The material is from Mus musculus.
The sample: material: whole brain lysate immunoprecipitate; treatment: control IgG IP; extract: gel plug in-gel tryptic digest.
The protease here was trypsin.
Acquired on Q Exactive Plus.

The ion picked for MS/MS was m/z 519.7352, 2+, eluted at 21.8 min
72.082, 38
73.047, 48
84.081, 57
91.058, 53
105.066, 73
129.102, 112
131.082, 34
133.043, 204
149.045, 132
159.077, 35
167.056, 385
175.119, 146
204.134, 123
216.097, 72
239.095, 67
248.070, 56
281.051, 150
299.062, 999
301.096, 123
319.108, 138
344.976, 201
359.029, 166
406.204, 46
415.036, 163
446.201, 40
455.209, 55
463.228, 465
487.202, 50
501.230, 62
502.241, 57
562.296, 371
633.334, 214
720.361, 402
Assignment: ASC[+57.0215]SAVGSGSR [99%]
Modified residues: carbamidomethylation on C3; Elemental formula: C38H67N15O17S; Calculated mass: 1037.4560 Da; Explained intensity: 42%; Cleavages seen: 7 of 10; Protein's organism: Mus musculus; Neutral mass: 1037.456 Da; Order not shown by the fragments: A1-S2, S8-S10
Peak labels:
y5+ 463.228
y8+ 720.361
y6+ 562.296
y7+ 633.334
imm. C(cam) 133.043
y1+ 175.119
b3+ 319.108
b3-H2O+ 301.096
y4+ 406.204
y5-NH3+ 446.201
imm. V 72.082
b2+ 159.077
a2+ 131.082